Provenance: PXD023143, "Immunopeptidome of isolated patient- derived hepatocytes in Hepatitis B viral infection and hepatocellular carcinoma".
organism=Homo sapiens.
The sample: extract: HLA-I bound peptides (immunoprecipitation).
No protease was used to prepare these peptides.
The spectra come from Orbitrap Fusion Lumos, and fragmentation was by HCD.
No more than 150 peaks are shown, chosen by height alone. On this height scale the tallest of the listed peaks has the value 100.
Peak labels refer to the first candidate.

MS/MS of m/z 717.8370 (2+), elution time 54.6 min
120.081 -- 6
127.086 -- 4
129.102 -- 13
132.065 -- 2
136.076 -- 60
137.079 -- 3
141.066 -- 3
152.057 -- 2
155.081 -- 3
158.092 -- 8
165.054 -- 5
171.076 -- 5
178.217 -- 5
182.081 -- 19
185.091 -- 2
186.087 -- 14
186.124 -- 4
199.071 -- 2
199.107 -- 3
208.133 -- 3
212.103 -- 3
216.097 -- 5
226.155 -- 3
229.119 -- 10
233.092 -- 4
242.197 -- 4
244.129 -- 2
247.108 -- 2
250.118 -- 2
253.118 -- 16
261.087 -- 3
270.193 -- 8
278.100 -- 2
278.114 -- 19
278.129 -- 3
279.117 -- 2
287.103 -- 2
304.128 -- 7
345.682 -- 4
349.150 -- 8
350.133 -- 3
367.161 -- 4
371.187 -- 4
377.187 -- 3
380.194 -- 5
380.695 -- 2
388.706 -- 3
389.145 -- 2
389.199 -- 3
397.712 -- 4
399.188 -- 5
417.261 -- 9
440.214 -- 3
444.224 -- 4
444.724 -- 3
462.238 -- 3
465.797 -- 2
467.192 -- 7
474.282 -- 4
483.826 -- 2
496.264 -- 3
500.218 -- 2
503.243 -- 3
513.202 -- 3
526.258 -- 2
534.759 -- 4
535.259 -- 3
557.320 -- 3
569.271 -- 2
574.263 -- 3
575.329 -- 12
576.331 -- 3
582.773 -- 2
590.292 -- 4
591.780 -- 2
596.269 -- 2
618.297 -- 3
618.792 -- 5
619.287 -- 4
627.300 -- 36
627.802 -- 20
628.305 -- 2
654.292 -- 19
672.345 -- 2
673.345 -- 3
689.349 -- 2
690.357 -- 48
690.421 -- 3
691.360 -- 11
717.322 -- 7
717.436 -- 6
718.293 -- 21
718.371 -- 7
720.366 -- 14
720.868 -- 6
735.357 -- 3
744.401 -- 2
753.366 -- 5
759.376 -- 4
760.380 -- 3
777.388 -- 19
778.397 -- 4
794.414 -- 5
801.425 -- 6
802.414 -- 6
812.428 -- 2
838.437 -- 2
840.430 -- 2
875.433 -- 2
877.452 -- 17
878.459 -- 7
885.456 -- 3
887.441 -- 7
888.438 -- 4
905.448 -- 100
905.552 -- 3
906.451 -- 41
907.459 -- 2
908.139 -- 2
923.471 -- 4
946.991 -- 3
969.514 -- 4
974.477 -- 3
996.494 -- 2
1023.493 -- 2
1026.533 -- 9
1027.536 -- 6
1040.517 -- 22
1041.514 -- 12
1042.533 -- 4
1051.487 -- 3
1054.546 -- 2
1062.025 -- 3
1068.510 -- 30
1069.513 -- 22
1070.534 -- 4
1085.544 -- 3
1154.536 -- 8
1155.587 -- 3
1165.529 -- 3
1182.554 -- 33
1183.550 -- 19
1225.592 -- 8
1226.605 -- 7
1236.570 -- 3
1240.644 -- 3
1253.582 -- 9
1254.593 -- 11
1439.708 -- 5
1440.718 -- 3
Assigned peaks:
182.081 → y1 +Y
253.118 → y2 +A
367.161 → y3 +N
270.193 → b2 +RI
417.261 → b3 +F
474.282 → b4 +G
575.329 → b5 +T
690.357 → b6 +D
345.682 → b6²⁺
777.388 → b7 +S
389.199 → b7²⁺
905.448 → b8 +Q
1068.510 → b9 +Y
534.759 → b9²⁺
1182.554 → b10 +N
591.780 → b10²⁺
1253.582 → b11 +A
627.300 → b11²⁺
349.150 → y3-H2O
350.133 → y3-NH3
513.202 → y4-NH3
557.320 → b5-H2O
672.345 → b6-H2O
759.376 → b7-H2O
380.194 → b7-H2O²⁺
887.441 → b8-H2O
444.224 → b8-H2O²⁺
1051.487 → b9-NH3
1165.529 → b10-NH3
582.773 → b10-H2O²⁺
1236.570 → b11-NH3
618.297 → b11-H2O²⁺
242.197 → a2
877.452 → a8
1040.517 → a9
1225.592 → a11
158.092 → int. NA-CO
186.087 → int. NA
216.097 → int. SQ
250.118 → int. YN-CO
278.114 → int. YN
120.081 → imm F
136.076 → imm Y
137.079 → imm Y+i
279.117 → int. YN+i
380.695 → b7-H2O²⁺+i
444.724 → b8-H2O²⁺+i
535.259 → b9²⁺+i
576.331 → b5+i
627.802 → b11²⁺+i
628.305 → b11²⁺+2i
691.360 → b6+i
760.380 → b7-H2O+i
778.397 → b7+i
878.459 → a8+i
888.438 → b8-H2O+i
906.451 → b8+i
907.459 → b8+2i
1041.514 → a9+i
1069.513 → b9+i
1183.550 → b10+i
1226.605 → a11+i
1254.593 → b11+i
Plausible peptides:
1) RIFGTDSQYNAY	near certain
Modifications: none; Formula: C64H91N17O21; Calculated monoisotopic mass: 1433.6575 Da; Precursor mass error: +1.3 ppm; Share of listed intensity explained: 67%; Cleavages seen: 10 of 11; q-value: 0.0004; Protein: Methylsterol monooxygenase 1 (MSMO1, Q15800); Location: 270-281